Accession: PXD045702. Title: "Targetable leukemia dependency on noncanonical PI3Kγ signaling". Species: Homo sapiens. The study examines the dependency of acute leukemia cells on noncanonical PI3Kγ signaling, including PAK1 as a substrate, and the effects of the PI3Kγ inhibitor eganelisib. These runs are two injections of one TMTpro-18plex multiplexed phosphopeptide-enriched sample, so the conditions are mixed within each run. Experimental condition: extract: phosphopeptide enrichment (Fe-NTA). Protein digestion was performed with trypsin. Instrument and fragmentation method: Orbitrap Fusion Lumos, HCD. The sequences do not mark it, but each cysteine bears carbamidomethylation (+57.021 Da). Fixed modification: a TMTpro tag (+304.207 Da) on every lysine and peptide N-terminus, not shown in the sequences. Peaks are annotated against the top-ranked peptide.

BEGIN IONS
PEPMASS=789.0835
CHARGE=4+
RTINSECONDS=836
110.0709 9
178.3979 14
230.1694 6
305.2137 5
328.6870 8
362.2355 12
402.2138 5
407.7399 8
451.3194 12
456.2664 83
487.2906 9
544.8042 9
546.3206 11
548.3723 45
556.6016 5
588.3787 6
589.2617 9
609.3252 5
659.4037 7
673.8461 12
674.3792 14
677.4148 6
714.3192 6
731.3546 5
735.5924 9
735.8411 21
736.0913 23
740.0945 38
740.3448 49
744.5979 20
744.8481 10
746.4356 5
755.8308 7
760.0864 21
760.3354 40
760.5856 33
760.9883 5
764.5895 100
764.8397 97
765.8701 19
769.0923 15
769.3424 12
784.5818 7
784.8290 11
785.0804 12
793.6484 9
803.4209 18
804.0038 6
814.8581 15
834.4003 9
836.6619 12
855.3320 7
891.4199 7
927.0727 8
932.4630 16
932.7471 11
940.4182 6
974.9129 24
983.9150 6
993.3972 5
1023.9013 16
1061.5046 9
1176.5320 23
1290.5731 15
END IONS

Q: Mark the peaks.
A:
451.3194,y1 +K
548.3723,y2 +P
677.4148,y3 +E
362.2355,b1 +G
546.3206,b3 +PS
674.3792,b4 +Q
803.4209,b5 +E
932.4630,b6 +E
1061.5046,b7 +E
1176.5320,b8 +D
1290.5731,b9 +N
714.3192,b10^2 +H
855.3320,b12^2 +S(ph)D
659.4037,y3-18
746.4356,y4-98
487.2906,y6-98^2
544.8042,y7-98^2
609.3252,y8-98^2
673.8461,y9-98^2
731.3546,y10-98^2
814.8581,y11-98^2
940.4182,y13-98^2
764.5895,parent-98^4
784.5818,parent-18^4
784.8290,parent-17^4
110.0709,immonium H
305.2137,tag ion
764.8397,parent-98^4 iso1
785.0804,parent-17^4 iso1

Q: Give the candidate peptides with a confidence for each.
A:
#1 GPSQEEEDNHS(ph)DEEDRAS(ph)EPK	firm, 99%

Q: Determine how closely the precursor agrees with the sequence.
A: Referenced to the computed m/z of 789.0849, the error is -1.8 ppm.

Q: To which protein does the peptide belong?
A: Zinc finger CCCH domain-containing protein 18 (ZC3H18, Q86VM9), residues 57 to 77.

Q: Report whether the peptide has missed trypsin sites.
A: The missed-cleavage count is 1, with no cut after R16.

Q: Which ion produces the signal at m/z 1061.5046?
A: m/z 1061.5046 is identified as b7, representing the first 7 residues (GPSQEEE), charge 1+.